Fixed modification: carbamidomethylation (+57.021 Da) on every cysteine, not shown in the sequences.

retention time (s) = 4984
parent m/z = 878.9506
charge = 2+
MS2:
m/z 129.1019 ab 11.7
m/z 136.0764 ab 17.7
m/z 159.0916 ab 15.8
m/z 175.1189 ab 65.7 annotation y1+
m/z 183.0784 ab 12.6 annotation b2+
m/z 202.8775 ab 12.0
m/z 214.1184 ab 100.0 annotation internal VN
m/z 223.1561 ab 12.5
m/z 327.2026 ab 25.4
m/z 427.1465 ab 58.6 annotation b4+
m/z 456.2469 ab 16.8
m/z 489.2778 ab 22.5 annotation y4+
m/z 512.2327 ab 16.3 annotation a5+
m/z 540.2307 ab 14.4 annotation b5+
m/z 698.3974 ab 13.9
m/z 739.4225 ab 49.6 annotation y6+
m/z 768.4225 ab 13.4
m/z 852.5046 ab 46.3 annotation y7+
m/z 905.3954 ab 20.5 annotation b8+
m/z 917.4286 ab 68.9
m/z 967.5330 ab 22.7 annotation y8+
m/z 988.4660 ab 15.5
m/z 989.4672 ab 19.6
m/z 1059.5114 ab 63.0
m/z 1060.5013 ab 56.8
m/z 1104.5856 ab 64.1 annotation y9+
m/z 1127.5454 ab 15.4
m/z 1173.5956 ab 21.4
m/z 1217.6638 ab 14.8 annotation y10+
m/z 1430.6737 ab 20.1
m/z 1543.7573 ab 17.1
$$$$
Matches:
* (pyro)-QAEDLLHDIHITVNR (high)
Elemental formula: C76H121N23O25 | Matched intensity: 54% | Bond coverage: 9 of 14 | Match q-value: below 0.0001 | Observed mass: 1755.887 Da | Residues the ladder does not order: Q1-A2, E3-D4, H10-I11, T12-N14

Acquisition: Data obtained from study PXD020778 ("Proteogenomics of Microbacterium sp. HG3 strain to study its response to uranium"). The sample was obtained from Microbacterium sp. Sample details: strain: HG3. Proteins were digested with trypsin. Mass spectrometer used: Q Exactive HF.